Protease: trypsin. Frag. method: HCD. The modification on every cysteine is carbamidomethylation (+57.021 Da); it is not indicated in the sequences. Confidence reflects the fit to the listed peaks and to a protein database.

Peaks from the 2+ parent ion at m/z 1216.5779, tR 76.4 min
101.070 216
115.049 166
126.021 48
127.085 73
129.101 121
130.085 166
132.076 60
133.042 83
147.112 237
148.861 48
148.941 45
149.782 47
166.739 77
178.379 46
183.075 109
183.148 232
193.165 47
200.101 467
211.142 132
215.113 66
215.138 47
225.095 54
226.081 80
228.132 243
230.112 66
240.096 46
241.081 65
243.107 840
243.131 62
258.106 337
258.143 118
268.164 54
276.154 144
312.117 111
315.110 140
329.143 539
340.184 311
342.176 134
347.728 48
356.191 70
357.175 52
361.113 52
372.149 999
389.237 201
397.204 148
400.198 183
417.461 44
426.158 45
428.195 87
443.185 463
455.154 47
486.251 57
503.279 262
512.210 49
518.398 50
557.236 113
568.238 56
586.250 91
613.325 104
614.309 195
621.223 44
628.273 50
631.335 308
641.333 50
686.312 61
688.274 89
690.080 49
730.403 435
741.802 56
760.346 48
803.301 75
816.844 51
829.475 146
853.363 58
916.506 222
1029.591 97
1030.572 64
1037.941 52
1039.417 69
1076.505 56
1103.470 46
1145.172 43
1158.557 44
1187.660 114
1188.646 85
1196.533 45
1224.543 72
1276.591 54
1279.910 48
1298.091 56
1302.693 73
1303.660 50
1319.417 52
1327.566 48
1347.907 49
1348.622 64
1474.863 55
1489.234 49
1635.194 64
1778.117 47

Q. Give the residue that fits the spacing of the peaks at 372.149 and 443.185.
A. A residue mass of 71.037, that of alanine (A), matches the observed gap of 71.036.

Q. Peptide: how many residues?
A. The peptide is 22 residues long.

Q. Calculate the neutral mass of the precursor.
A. First m/z − 1.00728, then × 2: 2431.141 Da.

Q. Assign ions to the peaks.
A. 147.112: y1, 276.154: y2, 389.237: y3, 503.279: y4, 631.335: y5, 730.403: y6, 829.475: y7, 916.506: y8, 1029.591: y9, 1187.660: y11, 1302.693: y12, 115.049: b1, 243.107: b2, 372.149: b3, 443.185: b4, 129.101: y1-H2O, 130.085: y1-NH3, 258.143: y2-H2O, 486.251: y4-NH3, 613.325: y5-H2O, 614.309: y5-NH3, 225.095: b2-H2O, 226.081: b2-NH3, 426.158: b4-NH3, 215.113: a2, 183.148: int PL-CO, 211.142: int PL, 215.138: int LE-CO, 228.132: int VQ, 230.112: int QE-CO, 240.096: int QE-H2O, 243.131: int LE, 258.106: int QE, 268.164: int GPL, 315.110: int CGP, 329.143: int QEA, 340.184: int PLE, 342.176: int VQN, 356.191: int QNL, 357.175: int NLE, 361.113: int EAC, 397.204: int GPLE, 428.195: int CGPL, 586.250: int PLEMD, 101.070: immonium Q, 133.042: immonium C(cam)

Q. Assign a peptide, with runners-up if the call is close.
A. (+43.01)-AQEACGPLEMDSALSVVQNLEK
Match confidence: 99%
Lower-ranked matches: none close

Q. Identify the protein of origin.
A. Talin-1 (TLN1, Q9Y490), residues 1041 to 1062.

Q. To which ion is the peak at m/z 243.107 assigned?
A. m/z 243.107 represents b2, namely the first 2 residues (AQ), charge 1+.

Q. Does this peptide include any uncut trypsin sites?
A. None.